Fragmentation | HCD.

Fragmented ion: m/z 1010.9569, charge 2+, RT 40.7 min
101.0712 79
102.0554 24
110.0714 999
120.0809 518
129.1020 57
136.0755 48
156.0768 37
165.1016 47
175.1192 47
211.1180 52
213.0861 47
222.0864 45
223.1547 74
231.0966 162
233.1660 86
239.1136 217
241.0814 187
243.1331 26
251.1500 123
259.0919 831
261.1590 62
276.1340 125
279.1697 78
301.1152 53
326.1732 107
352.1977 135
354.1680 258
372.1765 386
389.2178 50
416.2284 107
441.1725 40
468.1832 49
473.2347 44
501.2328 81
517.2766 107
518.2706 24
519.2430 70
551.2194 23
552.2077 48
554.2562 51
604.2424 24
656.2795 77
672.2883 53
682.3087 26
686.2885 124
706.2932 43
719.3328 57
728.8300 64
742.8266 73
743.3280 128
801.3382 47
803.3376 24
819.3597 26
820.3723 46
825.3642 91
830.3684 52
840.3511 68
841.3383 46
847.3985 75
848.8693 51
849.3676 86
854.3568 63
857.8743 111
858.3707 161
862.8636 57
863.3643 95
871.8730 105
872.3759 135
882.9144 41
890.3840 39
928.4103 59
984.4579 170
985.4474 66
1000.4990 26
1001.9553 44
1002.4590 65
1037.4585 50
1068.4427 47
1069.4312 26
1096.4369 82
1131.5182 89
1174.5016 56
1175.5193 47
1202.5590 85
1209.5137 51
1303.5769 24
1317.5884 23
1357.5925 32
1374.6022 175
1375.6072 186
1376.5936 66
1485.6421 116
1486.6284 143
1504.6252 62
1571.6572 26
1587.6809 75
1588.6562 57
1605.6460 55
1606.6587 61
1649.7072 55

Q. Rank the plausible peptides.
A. EELFQGDAFHQSDTHIF, high

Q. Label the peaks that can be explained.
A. 101.0712 immonium Q; 102.0554 a1; 110.0714 immonium H; 120.0809 immonium F; 211.1180 int TH-CO; 223.1547 int HI-CO; 231.0966 a2; 239.1136 int TH; 241.0814 b2-H2O; 243.1331 int EL; 251.1500 int HI; 259.0919 b2; 261.1590 y2-H2O; 276.1340 int FQ; 279.1697 y2; 301.1152 int QGD; 352.1977 int THI; 354.1680 b3-H2O; 372.1765 b3; 389.2178 int LFQ; 416.2284 y3; 441.1725 int SDTH; 468.1832 int HQSD; 501.2328 b4-H2O; 517.2766 y4; 519.2430 b4; 686.2885 b12-H2O^2; 719.3328 y6; 742.8266 y13-H2O^2; 743.3280 y13-NH3^2; 801.3382 b7-H2O; 803.3376 b14^2; 819.3597 b7; 825.3642 y14^2; 830.3684 y7-NH3; 847.3985 y7; 862.8636 b15-H2O^2; 863.3643 b15-NH3^2; 871.8730 b15^2; 872.3759 b8-H2O; 890.3840 b8; 928.4103 b16^2; 984.4579 y8; 1001.9553 prec-H2O^2; 1002.4590 prec-NH3^2; 1037.4585 b9; 1131.5182 y9; 1174.5016 b10; 1202.5590 y10; 1317.5884 y11; 1357.5925 y12-NH3; 1374.6022 y12; 1375.6072 y12 M+1; 1485.6421 y13-NH3; 1486.6284 b13-H2O; 1504.6252 b13; 1587.6809 b14-H2O; 1588.6562 b14-NH3; 1649.7072 y14